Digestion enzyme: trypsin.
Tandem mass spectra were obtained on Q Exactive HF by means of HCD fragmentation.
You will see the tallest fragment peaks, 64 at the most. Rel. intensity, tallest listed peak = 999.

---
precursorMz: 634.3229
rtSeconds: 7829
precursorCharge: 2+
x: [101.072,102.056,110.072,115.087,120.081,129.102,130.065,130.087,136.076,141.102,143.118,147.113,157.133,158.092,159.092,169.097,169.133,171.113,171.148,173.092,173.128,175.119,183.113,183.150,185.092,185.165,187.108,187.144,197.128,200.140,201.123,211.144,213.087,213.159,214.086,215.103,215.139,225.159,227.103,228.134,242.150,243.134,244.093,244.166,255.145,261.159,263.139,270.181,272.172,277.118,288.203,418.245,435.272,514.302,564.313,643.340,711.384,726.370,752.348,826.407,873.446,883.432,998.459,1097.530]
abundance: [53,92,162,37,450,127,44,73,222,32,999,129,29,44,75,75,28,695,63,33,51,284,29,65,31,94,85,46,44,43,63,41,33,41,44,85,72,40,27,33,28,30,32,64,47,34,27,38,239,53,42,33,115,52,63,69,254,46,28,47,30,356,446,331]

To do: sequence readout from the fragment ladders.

The precursor m/z of 634.3229 at charge 2+ translates to a neutral mass of 1266.631 Da.

The y-ion series, read from the C-terminus, with a start of 19.018 (water plus a proton):
y1 175.119: +156.101 = R
y2 288.203: +113.084 = L/I
y3 435.272: +147.069 = F
y4 564.313: +129.041 = E
y5 711.384: +147.071 = F
y6 826.407: +115.023 = D
y7 883.432: +57.025 = G
y8 998.459: +115.027 = D
y9 1097.530: +99.071 = V
Remaining mass between the last y ion and MH+: 170.11 = a gap that fits A + V, or G + L/I (order open)

b-ion series, N-terminus onward, starting at 1.007 (a proton):
b2 171.113: +170.106 = a gap that fits A + V, or G + L/I (order open)
b3 270.181: +99.068 = V

What the steps support is [170.106]VDGDFEFLR; they leave the rest open. L = Leu or Ile.

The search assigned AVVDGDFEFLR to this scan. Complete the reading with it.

170.106 Da is AV, whose residues add up to 170.106.
Its calculated mass is 1266.624 Da, and the precursor gives 1266.631.

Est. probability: 0.99
Assigned peaks:
ion	m/z
imm. E	102.056
imm. F	120.081
a2+	143.118
y1-NH3+	158.092
b2+	171.113
y1+	175.119
int VD-CO	187.108
int VD	215.103
int FL	261.159
b3+	270.181
int FE	277.118
y2+	288.203
y3-NH3+	418.245
y3+	435.272
y4+	564.313
y5+	711.384
y6+	826.407
y7+	883.432
y8+	998.459
y9+	1097.530